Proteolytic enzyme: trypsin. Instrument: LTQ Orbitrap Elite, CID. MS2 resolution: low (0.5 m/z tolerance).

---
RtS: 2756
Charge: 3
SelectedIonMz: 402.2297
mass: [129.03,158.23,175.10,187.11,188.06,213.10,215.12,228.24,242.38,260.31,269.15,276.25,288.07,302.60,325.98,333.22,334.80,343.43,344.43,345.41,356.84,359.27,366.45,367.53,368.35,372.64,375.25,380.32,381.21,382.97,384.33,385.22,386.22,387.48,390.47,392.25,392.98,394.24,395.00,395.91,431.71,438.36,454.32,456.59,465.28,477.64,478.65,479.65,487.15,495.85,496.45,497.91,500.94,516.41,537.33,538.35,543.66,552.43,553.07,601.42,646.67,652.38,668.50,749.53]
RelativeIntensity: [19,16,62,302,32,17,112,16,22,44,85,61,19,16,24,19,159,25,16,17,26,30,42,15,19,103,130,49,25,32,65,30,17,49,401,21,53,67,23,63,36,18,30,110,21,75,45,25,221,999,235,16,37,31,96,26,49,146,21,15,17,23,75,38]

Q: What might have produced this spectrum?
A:
- TLKIPDFNTR, 0.99

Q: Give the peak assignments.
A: 175.10 is y1; 276.25 is y2; 390.47 is y3; 537.33 is y4; 652.38 is y5; 749.53 is y6; 375.25 is y6 2+; 495.85 is y8 2+; 552.43 is y9 2+; 215.12 is b2; 343.43 is b3; 668.50 is b6; 334.80 is b6 2+; 187.11 is a2; 269.15 is y4 2+ or b5-NH3 2+; 456.59 is b8-H2O 2+ or b4; 487.15 is y8-H2O 2+ or y8-NH3 2+; 538.35 is y4 isotope

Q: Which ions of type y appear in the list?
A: y1, y2, y3, y4, y5, y6, y8 and y9.

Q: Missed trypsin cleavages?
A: Yes, 1: after K3.

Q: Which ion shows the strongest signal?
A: The signal at m/z 495.85 corresponds to y8 2+, namely the last 8 residues (KIPDFNTR), charge 2+.